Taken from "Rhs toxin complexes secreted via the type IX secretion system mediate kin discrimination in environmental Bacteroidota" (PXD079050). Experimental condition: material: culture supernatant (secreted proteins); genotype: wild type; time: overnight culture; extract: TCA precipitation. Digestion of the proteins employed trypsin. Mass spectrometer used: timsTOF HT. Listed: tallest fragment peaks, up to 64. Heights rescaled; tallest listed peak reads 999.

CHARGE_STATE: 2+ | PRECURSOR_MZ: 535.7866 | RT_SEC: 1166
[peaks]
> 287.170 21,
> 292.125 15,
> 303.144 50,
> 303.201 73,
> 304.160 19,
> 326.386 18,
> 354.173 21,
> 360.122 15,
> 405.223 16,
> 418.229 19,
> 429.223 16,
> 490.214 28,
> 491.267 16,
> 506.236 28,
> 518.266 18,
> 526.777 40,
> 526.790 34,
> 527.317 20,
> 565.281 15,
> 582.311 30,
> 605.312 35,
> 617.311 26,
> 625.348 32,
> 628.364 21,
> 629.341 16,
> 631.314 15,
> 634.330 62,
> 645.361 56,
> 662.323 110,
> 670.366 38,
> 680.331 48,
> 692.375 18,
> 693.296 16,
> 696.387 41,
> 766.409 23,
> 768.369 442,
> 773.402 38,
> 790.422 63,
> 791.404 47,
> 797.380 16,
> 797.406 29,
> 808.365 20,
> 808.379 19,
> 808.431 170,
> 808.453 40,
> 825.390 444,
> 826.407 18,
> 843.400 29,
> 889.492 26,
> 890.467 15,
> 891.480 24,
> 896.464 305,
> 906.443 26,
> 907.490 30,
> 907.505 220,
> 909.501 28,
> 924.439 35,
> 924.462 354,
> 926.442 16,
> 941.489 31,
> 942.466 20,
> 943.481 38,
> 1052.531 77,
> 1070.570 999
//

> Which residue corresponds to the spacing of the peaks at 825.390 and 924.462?
Spacing 99.072 -> valine (V), residue mass 99.068.

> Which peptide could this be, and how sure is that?
1. YVYRADGVK (99%)

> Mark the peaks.
303.201  y3
418.229  y4
506.236  YRAD internal
526.777  prec-H2O++
565.281  b4-NH3
582.311  b4
645.361  y6
768.369  b6
790.422  y7-H2O
791.404  y7-NH3
808.365  b7-NH3
808.431  y7
825.390  b7
889.492  y8-H2O
890.467  y8-NH3
896.464  a8
906.443  b8-H2O
907.505  y8
924.462  b8
1070.570  prec

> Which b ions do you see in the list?
b4, b6, b7 and b8.